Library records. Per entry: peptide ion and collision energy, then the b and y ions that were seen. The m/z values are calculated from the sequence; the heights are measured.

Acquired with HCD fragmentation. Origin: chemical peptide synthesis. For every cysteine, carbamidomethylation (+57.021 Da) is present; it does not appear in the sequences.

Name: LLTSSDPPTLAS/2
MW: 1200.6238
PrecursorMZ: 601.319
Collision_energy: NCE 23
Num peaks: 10
106.050 11 y1
177.087 55 y2
227.175 48 b2
328.223 18 b3
585.324 100 y6
617.314 61 b6
912.467 58 b9
975.463 15 y10
1025.551 94 b10
1096.589 18 b11

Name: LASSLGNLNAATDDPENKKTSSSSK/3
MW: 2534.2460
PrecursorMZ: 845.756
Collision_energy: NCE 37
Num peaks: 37
147.113 8 y1
185.128 76 b2
234.145 15 y2
272.160 15 b3
321.177 15 y3
359.193 8 b4
408.209 15 y4
472.277 3 b5
483.764 5 y9++
495.241 27 y5
548.286 4 y10++
596.289 46 y6
596.812 64 y11++
643.341 4 b7
654.326 10 y12++
711.839 6 y13++
724.384 36 y7
762.363 17 y14++
797.881 20 y15++
833.400 18 y16++
852.479 18 y8
890.421 26 y17++
946.963 10 y18++
966.521 17 y9
1003.985 5 y19++
1032.496 19 y20++
1064.529 6 b21++
1089.038 6 y21++
1095.564 4 y10
1132.554 3 y22++
1192.617 100 y11
1307.644 15 y12
1422.671 12 y13
1523.718 16 y14
1594.755 12 y15
1665.793 6 y16
1779.836 3 y17

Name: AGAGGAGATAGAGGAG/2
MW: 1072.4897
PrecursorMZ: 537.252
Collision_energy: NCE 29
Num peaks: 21
129.066 51 b2
147.076 83 y2
200.103 15 b3
204.098 23 y3
257.124 21 b4
261.119 38 y4
314.146 48 b5
332.156 10 y5
385.183 44 b6
389.178 25 y6
442.204 17 b7
460.215 18 y7
513.242 24 b8
561.263 17 y8
614.289 26 b9
685.326 20 b10
689.321 4 y10
742.348 58 b11
813.385 20 b12
870.406 13 b13
927.428 100 b14

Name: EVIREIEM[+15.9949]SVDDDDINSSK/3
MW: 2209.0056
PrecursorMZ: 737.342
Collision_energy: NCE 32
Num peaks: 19
147.113 11 y1
229.118 9 b2
234.145 4 y2
321.177 11 y3
435.220 21 y4
508.758 8 b8++
548.304 12 y5
552.274 3 b9++
627.346 4 b5
663.331 13 y6
740.430 16 b6
778.358 15 y7
869.473 31 b7
893.385 22 y8
1008.412 100 y9
1016.508 11 b8
1103.540 18 b9
1107.480 6 y10
1194.512 8 y11

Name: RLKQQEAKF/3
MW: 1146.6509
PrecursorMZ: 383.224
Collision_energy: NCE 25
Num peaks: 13
166.086 100 y1
270.192 20 b2
294.181 13 y2
365.218 16 y3
392.227 13 b6++
398.287 30 b3
427.746 13 b7++
491.793 75 b8++
494.261 18 y4
526.346 10 b4
622.320 15 y5
783.447 23 b6
854.484 48 b7

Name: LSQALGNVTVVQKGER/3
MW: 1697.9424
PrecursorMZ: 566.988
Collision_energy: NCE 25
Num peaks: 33
175.119 1 y1
201.123 16 b2
245.143 1 y4++
304.162 1 y2
309.172 1 y5++
329.182 8 b3
358.706 2 y6++
361.183 3 y3
400.219 16 b4
408.240 2 y7++
458.764 7 y8++
489.278 3 y4
508.298 6 y9++
513.303 7 b5
565.320 10 y10++
570.325 1 b6
593.831 99 y11++
617.337 4 y5
650.373 71 y12++
684.367 1 b7
685.891 100 y13++
716.405 5 y6
749.920 47 y14++
783.436 1 b8
793.436 44 y15++
815.473 2 y7
884.484 1 b9
916.521 5 y8
983.552 1 b10
1015.589 1 y9
1129.632 1 y10
1186.654 1 y11
1299.738 1 y12

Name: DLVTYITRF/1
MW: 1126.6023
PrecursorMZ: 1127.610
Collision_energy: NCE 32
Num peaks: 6
328.187 17 b3
423.235 12 y3
429.234 23 b4
592.298 20 b5
962.531 19 b8
1012.583 100 y8

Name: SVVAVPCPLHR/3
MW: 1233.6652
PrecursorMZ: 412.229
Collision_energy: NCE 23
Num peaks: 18
175.119 7 y1
187.108 30 b2
261.661 1 y4++
286.176 5 b3
312.178 1 y2
341.676 1 y5++
357.213 3 b4
390.203 100 y6++
425.262 1 y3
439.737 20 y7++
456.282 1 b5
475.255 10 y8++
522.315 15 y4
524.790 35 y9++
682.345 3 y5
779.398 50 y6
878.466 2 y7
949.504 1 y8

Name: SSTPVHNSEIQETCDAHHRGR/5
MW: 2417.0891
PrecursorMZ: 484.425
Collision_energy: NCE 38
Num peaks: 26
130.085 6 y3+++
175.071 15 b2
175.119 13 y1
232.140 14 y2
245.137 3 y6+++
263.154 5 y4++
331.683 13 y5++
336.823 2 y8+++
367.202 100 y6++
370.505 1 y9+++
388.242 3 y3
424.715 27 y7++
470.212 2 b9++
504.731 49 y8++
525.300 6 y4
555.255 57 y9++
609.299 2 b6
619.776 34 y10++
683.805 18 y11++
723.342 4 b7
733.396 5 y6
740.347 4 y12++
810.374 2 b8
848.384 3 y14++
939.417 14 b9
1052.501 2 b10